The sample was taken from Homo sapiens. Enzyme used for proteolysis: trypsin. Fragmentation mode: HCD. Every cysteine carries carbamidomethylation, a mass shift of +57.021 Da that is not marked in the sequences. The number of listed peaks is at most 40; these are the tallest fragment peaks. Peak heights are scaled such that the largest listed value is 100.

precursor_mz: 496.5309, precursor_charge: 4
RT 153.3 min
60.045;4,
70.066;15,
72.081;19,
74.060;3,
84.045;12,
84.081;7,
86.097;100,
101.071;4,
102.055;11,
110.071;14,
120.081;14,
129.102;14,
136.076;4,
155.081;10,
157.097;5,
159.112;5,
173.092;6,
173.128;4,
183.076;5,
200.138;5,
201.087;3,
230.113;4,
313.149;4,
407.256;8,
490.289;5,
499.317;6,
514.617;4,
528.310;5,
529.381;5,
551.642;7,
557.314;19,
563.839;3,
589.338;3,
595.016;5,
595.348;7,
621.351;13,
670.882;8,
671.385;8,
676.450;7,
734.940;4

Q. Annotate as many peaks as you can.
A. 74.06: y1^2 +K, 529.38: y4 +LLR, 676.45: y5 +F, 407.26: y6^2 +H, 499.32: y8^2 +LA, 563.84: y9^2 +E, 621.35: y10^2 +D, 670.88: y11^2 +V, 734.94: y12^2 +K, 490.29: y12^3, 528.31: y13^3 +N, 557.31: y14^3 +S, 595.02: y15^3 +L, 201.09: b2 +EA, 129.10: y1-H2O, 200.14: y3-NH3^2, 183.08: b2-H2O, 102.06: a1, 173.09: a2, 60.05: imm. S, 72.08: imm. V, 84.05: imm. E-H2O, 84.08: imm. K-NH3, 86.10: imm. L/I, 110.07: imm. H, 120.08: imm. F, 595.35: y15^3 13C, 671.39: y11^2 13C

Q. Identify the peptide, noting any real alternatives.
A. EALSNKVDELAHFLLRK
Probability correct: 0.99

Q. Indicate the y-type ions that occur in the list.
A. y1, y4, y5, y6, y8, y9, y10, y11, y12, y13, y14 and y15.